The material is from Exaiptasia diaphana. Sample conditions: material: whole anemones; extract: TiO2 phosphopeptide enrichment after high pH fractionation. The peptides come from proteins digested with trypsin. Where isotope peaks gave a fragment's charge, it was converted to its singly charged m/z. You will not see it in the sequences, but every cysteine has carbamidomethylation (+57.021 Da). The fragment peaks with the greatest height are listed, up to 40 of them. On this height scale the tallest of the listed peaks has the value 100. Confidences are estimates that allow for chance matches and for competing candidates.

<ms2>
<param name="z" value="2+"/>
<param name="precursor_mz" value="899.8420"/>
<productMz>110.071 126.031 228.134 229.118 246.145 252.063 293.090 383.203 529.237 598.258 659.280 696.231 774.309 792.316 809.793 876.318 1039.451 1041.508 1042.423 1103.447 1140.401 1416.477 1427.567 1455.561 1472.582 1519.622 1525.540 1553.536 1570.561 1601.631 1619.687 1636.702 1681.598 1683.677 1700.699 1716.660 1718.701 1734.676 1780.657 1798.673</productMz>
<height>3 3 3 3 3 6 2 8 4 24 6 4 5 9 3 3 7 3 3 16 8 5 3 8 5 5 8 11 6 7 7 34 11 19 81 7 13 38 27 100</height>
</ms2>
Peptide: DAGRES[Phospho]PTMDM[Oxidation]EHQV 0.99
Modifications: phosphorylation on S6 and oxidation on M11
Molecular formula: C67H108N21O31PS2
Backbone bonds with an ion: 7 of 14
Organism: Exaiptasia diaphana
Observed mass: 1797.669 Da
Annotation:
1798.673,parent
598.258,b6-98
1103.447,y9
1553.536,b13
1681.598,b14
792.316,b14-98(2+)
1455.561,b13-98
383.203,y3
1525.540,a13
1140.401,b10
1039.451,y9-64
659.280,y5
1416.477,b12
774.309,y6
529.237,b5
696.231,b6
1042.423,b10-98
229.118,y2-17
110.071,immonium H
228.134,y2-18
246.145,y2
876.318,b8-18